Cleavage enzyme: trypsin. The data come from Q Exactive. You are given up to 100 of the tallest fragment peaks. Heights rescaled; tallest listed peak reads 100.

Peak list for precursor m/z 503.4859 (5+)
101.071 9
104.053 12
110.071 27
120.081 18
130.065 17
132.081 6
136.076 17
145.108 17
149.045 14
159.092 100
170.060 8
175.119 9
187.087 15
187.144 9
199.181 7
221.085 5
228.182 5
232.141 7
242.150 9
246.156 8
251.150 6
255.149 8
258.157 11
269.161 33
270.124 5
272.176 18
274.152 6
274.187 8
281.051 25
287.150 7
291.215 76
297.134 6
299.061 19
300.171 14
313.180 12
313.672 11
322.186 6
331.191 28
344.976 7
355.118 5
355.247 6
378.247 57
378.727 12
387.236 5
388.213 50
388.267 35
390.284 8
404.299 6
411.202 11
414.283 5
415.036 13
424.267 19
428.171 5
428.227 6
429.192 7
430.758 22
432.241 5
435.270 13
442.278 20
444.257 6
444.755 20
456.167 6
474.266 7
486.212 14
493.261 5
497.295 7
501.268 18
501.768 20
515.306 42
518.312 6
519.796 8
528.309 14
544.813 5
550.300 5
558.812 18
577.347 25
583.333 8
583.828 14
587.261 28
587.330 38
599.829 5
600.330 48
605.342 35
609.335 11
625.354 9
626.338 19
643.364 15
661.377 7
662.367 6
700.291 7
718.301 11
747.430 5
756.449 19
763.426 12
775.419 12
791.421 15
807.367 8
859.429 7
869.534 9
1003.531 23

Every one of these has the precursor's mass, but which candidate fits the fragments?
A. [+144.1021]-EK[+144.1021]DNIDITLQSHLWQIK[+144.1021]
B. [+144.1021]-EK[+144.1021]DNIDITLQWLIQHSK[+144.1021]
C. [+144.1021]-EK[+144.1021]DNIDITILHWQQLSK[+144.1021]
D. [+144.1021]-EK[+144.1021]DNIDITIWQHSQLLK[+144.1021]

B

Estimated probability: 0.99
Assignments: 159.092 is imm. W, 291.215 is y1+, 378.247 is y2+, 388.213 is b4++, 600.330 is b8-H2O++, 515.306 is y3+, 331.191 is b3++, 110.071 is imm. H, 1003.531 is b6+, 444.755 is b5++, 756.449 is y5+, 626.338 is y4-NH3+, 558.812 is b7++, 272.176 is int. WL-CO, 145.108 is whole tag, 643.364 is y4+, 300.171 is int. WL, 583.828 is y8-NH3++, 528.309 is y7++, 435.270 is y6++, 378.727 is y5++, 775.419 is b4+, 313.180 is y4-H2O++, 258.157 is y3++, 313.672 is y4-NH3++, 609.335 is b8++, 242.150 is int. LQ, 869.534 is y6+, 625.354 is y4-H2O+, 101.071 is imm. Q, 274.187 is y1-NH3+, 583.333 is y8-H2O++, 519.796 is y7-NH3++, 246.156 is a1+, 661.377 is b3+, 497.295 is y3-H2O+, 322.186 is y4++, 428.227 is int. LQW, 274.152 is b1+, 747.430 is y16+++, 493.261 is b6-H2O++, 550.300 is b7-NH3++